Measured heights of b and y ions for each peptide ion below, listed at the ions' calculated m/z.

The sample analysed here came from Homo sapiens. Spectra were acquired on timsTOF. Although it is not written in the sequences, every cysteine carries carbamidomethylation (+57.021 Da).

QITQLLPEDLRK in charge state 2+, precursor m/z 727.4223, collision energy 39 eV
303.214 154 y(2)
343.198 462 b(3)
416.298 138 y(3)
471.256 379 b(4)
531.325 87 y(4)
584.340 600 b(5)
660.367 324 y(5)
697.424 154 b(6)
757.420 999 y(6)
870.504 296 y(7)
983.588 142 y(8)
1038.547 103 b(9)
1111.647 217 y(9)
1212.695 494 y(10)
1325.779 39 y(11)

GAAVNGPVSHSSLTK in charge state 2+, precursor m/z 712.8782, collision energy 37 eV
248.160 588 y(2)
448.277 92 y(4)
535.309 546 y(5)
672.367 487 y(6)
759.400 613 y(7)
858.468 604 y(8)
955.521 999 y(9)

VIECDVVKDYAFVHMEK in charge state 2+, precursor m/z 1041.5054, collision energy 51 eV
407.196 460 y(3)
502.233 451 b(4)
544.255 407 y(4)
643.323 433 y(5)
716.328 416 b(6)
861.429 186 y(7)
943.492 433 b(8)
1024.492 248 y(8)
1058.519 203 b(9)
1139.519 999 y(9)
1366.682 513 y(11)
1465.751 690 y(12)

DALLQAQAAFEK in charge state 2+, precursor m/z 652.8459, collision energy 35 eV
276.155 601 y(2)
300.155 754 b(3)
413.239 821 b(4)
423.224 999 y(3)
494.261 212 y(4)
541.298 559 b(5)
565.298 626 y(5)
612.335 728 b(6)
693.357 508 y(6)
764.394 576 y(7)
811.431 423 b(8)
892.452 635 y(8)
1005.536 880 y(9)
1118.620 203 y(10)

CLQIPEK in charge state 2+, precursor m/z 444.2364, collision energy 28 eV
276.155 360 y(2)
373.208 541 y(3)
402.181 195 b(3)
486.292 871 y(4)
515.265 616 b(4)
612.317 999 b(5)
727.435 691 y(6)

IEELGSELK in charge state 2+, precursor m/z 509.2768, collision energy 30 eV
243.134 477 b(2)
260.197 472 y(2)
372.177 115 b(3)
389.239 500 y(3)
476.271 380 y(4)
533.293 935 y(5)
542.282 339 b(5)
646.377 999 y(6)
758.357 192 b(7)
775.420 889 y(7)
904.462 293 y(8)

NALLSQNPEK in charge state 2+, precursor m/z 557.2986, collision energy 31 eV
299.171 685 b(3)
373.208 714 y(3)
615.310 219 y(5)
627.346 476 b(6)
702.342 999 y(6)
815.426 447 y(7)
928.510 714 y(8)
999.547 619 y(9)

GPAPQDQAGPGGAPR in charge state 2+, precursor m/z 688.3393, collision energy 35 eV
272.172 792 y(2)
457.252 999 y(5)
554.305 495 y(6)
611.326 540 y(7)
682.363 441 y(8)
765.353 504 b(8)
810.422 378 y(9)
925.449 504 y(10)
1053.507 432 y(11)
1150.560 378 y(12)
1221.597 540 y(13)

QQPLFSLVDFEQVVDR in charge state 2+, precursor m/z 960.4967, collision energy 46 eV
354.177 459 b(3)
389.214 344 y(3)
467.261 164 b(4)
614.330 410 b(5)
745.384 393 y(6)
892.452 573 y(7)
913.514 295 b(8)
1007.479 999 y(8)
1106.548 532 y(9)
1306.664 410 y(11)
1453.732 295 y(12)

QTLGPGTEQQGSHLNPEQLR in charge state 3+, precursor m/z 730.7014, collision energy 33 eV
343.198 390 b(3)
400.219 853 b(4)
416.262 463 y(3)
575.802 544 y(10)²⁺
639.831 333 y(11)²⁺
642.357 414 y(5)
717.852 366 b(14)²⁺
756.400 869 y(6)
768.382 439 y(13)²⁺
784.384 479 b(8)
818.906 382 y(14)²⁺
847.416 812 y(15)²⁺
869.484 268 y(7)
895.943 869 y(16)²⁺
924.453 999 y(17)²⁺
980.995 779 y(18)²⁺
1031.519 520 y(19)²⁺
1150.596 284 y(10)
1535.756 455 y(13)